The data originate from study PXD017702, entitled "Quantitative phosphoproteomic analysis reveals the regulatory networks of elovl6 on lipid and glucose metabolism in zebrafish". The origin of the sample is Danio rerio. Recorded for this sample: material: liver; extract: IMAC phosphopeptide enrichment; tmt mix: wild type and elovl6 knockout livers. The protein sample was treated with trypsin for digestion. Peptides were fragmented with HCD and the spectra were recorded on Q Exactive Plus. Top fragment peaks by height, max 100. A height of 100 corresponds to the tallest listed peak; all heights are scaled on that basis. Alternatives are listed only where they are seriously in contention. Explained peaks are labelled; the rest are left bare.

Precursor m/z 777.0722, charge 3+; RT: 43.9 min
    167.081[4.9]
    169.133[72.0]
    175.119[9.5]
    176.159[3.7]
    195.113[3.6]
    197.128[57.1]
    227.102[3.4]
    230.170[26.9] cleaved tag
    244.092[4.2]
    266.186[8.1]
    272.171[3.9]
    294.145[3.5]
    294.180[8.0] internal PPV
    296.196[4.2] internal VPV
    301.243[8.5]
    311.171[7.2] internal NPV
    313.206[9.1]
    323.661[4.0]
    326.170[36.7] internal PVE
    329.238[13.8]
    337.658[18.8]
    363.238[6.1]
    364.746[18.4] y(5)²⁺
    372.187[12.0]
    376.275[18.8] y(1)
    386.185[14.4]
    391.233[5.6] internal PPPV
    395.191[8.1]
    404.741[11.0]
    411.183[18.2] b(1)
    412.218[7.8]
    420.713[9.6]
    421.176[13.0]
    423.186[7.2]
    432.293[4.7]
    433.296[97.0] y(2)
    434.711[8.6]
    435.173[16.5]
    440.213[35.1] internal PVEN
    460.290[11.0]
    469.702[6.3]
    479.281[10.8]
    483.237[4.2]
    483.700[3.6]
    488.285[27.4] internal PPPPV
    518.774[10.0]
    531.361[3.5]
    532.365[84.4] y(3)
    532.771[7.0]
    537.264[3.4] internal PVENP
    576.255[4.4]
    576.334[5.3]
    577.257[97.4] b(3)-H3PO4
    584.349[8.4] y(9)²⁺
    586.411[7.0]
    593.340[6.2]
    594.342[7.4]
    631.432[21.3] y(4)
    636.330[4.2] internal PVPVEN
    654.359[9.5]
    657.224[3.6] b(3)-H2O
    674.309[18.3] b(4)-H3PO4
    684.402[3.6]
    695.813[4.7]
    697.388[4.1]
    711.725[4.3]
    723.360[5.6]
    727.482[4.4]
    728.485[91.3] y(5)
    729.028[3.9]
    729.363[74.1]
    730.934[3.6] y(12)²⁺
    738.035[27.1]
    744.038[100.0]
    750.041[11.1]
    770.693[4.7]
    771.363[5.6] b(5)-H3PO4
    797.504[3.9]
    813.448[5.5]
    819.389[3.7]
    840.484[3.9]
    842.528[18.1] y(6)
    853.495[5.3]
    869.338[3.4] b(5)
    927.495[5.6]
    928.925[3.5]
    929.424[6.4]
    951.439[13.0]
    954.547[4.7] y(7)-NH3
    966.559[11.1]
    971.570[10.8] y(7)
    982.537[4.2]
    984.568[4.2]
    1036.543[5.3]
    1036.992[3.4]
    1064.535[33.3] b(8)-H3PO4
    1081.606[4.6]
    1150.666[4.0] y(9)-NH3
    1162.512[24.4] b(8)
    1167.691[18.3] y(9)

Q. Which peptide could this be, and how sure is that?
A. [TMT6plex]-T[Phospho]PS[Phospho]PPPPVPVENPVVGK[TMT6plex]
Posterior probability: 0.99
Other contenders: n/a

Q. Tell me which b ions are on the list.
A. b1, b5 and b8.

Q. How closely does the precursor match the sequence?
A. A theoretical m/z of 777.0719 puts the error at +0.4 ppm.